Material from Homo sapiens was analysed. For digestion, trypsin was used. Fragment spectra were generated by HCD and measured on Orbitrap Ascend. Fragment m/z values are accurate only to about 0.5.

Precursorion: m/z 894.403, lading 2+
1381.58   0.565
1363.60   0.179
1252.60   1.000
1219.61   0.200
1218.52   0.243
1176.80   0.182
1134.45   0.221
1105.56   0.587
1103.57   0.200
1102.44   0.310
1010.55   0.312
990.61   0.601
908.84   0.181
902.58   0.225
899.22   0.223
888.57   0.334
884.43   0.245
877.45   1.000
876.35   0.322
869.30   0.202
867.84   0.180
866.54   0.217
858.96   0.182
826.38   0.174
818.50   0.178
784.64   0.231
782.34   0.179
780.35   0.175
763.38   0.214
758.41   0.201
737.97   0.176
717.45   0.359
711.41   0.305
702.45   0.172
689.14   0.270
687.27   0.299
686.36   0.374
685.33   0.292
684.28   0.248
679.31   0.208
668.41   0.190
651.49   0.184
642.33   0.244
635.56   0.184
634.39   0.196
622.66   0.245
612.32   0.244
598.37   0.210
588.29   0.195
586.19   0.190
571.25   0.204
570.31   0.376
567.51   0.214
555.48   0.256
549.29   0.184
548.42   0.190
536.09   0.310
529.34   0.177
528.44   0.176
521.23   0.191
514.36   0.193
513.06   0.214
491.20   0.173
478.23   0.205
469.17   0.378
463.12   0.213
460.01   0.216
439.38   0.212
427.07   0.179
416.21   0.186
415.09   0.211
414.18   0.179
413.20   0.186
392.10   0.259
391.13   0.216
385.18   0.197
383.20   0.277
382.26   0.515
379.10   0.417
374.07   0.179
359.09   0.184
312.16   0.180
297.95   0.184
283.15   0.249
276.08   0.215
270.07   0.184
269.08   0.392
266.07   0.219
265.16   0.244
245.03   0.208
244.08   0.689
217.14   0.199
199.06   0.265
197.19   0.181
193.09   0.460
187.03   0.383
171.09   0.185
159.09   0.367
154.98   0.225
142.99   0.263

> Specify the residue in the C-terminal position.
Lysine, symbol K.

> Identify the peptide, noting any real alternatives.
1. DAGYEFDIC(cam)FTSVQK(+8) (0.99)

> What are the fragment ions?
154.98: y1, 159.09: a2, 187.03: b2, 244.08: b3, 265.16: y2-H2O, 283.15: y2, 382.26: y3, 439.38: y7++, 469.17: y4, 536.09: b5, 570.31: y5, 717.45: y6, 780.35: b7-H2O, 877.45: y7, 990.61: y8, 1105.56: y9, 1218.52: b10, 1219.61: b10 iso1, 1252.60: y10, 1363.60: y11-H2O, 1381.58: y11

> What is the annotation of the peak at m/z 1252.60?
m/z 1252.60 = y10; the last 10 residues (FDICFTSVQK), charge 1+.